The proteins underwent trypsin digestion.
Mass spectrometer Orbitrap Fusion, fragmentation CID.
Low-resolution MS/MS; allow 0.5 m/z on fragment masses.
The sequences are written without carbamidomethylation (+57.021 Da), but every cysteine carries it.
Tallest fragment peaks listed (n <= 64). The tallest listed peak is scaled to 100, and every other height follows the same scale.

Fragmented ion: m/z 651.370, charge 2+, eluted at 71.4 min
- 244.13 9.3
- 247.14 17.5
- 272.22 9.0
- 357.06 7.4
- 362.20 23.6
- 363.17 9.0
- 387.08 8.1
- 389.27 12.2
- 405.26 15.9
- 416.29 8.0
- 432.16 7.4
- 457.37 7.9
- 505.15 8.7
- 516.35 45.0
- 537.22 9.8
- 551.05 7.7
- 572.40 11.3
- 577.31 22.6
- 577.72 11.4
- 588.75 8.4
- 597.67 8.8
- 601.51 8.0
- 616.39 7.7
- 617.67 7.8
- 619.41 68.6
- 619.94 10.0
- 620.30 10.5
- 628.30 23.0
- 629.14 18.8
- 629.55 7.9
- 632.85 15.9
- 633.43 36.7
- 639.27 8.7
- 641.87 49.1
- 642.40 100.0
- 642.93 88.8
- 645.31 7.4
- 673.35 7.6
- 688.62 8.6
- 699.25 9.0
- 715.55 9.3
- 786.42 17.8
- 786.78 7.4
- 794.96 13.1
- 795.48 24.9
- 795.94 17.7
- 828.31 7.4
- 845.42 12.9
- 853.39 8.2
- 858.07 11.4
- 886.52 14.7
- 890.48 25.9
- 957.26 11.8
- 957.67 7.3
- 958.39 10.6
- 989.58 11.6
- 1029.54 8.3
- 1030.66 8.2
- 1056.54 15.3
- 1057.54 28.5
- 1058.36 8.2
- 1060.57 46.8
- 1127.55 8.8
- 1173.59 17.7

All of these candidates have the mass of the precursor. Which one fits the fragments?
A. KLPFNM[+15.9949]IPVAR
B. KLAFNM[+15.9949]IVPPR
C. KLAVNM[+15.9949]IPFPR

Best fit: C
b and y ions that find a matching peak: 5 for A, 6 for B and 11 for C.

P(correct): 0.99
What each peak is: 642.40 parent-H2O++, 1060.57 y9, 516.35 y4, 890.48 y7, 786.42 b7, 1173.59 y10, 989.58 y8, 272.22 y2, 1127.55 b10, 673.35 b6, 645.31 a6